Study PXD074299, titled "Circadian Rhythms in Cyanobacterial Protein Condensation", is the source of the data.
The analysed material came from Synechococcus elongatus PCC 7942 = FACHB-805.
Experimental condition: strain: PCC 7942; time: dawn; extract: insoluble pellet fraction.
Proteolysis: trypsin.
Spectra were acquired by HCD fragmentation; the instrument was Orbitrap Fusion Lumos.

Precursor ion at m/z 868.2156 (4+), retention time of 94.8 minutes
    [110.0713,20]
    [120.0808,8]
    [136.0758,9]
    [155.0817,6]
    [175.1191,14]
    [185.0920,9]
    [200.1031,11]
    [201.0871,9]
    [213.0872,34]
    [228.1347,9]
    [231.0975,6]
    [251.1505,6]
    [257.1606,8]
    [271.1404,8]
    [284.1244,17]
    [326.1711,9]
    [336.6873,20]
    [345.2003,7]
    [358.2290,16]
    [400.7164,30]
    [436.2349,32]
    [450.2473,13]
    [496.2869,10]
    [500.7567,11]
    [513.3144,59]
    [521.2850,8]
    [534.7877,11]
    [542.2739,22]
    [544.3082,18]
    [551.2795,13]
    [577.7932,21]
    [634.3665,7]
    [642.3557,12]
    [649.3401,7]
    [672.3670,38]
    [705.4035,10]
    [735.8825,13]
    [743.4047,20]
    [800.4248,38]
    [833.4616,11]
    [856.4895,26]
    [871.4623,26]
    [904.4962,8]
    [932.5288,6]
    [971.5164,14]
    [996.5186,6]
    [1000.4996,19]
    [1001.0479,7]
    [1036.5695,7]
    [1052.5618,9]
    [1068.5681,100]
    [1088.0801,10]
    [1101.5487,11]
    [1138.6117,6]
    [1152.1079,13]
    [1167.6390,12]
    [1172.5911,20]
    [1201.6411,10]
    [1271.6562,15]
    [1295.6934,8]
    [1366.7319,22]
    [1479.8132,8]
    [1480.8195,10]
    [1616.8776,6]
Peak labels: 110.0713 = imm(H), 155.0817 = PG internal, 175.1191 = y1, 185.0920 = PD-CO internal, 200.1031 = QA internal, 201.0871 = AE internal, 213.0872 = PD internal, 228.1347 = VQ internal, 231.0975 = ET internal, 251.1505 = HL internal, 257.1606 = y5++, 271.1404 = QAA internal, 284.1244 = EPG internal, 326.1711 = PDL internal, 358.2290 = b1, 450.2473 = IAQH internal, 496.2869 = y5-NH3, 513.3144 = y5, 534.7877 = y10++, 544.3082 = b2, 642.3557 = y6, 672.3670 = b3, 743.4047 = y7, 800.4248 = b4, 856.4895 = y8, 871.4623 = b5, 971.5164 = y9, 1000.4996 = b6, 1052.5618 = b17++, 1068.5681 = y10, 1088.0801 = b18++, 1101.5487 = b7, 1152.1079 = b19++, 1167.6390 = y11, 1172.5911 = b8, 1201.6411 = b20++, 1271.6562 = b9, 1295.6934 = y12, 1366.7319 = y13, 1479.8132 = y14, 1480.8195 = y14 isotope, 1616.8776 = y15
Peptide candidates: {"[TMT6plex]-QWQQAETAVQAAIAQHLAQVPDLTEPGIAR": 0.99}
Modifications: a TMT 6/10/11-plex tag on the N-terminus | Calculated mass: 3468.8317 Da | Error: +0.5 ppm | Intensity explained: 73% | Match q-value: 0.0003 | Species: Synechococcus elongatus